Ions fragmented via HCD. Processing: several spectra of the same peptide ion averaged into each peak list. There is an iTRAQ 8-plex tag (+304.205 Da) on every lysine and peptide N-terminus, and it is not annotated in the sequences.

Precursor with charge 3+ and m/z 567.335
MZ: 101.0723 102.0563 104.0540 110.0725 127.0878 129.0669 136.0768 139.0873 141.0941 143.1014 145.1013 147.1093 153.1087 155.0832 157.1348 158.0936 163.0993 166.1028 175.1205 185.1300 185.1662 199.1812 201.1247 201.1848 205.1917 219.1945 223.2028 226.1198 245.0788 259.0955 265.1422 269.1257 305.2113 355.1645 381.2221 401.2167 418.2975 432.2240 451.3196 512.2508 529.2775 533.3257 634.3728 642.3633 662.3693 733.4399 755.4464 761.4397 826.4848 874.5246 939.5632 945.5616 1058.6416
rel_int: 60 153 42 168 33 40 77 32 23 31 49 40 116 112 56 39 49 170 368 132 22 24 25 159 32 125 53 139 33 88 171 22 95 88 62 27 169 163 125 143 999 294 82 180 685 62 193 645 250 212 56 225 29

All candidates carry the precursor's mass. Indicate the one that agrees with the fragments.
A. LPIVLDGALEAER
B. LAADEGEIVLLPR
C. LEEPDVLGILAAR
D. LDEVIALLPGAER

Final answer: D, LDEVIALLPGAER. How many b and y ions does each candidate match? 2 for A, 2 for B, 2 for C and 15 for D.

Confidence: 99%
Assigned peaks: 529.2775 = y5, 662.3693 = b3, 761.4397 = b4, 175.1205 = y1, 533.3257 = b2, 826.4848 = y8, 945.5616 = b6, 874.5246 = b5, 755.4464 = y7, 642.3633 = y6, 265.1422 = y5++, 418.2975 = b1, 432.2240 = y4, 102.0563 = imm(E), 512.2508 = y5-NH3, 226.1198 = internal PGA, 185.1300 = internal IA, 155.0832 = internal PG, 305.2113 = cleaved tag, 355.1645 = internal PGAE, 634.3728 = a3, 733.4399 = a4, 101.0723 = internal GA-CO, 939.5632 = y9, 157.1348 = internal IA-CO, 129.0669 = internal GA, 158.0936 = y1-NH3, 245.0788 = internal DE, 127.0878 = internal PG-CO, 1058.6416 = b7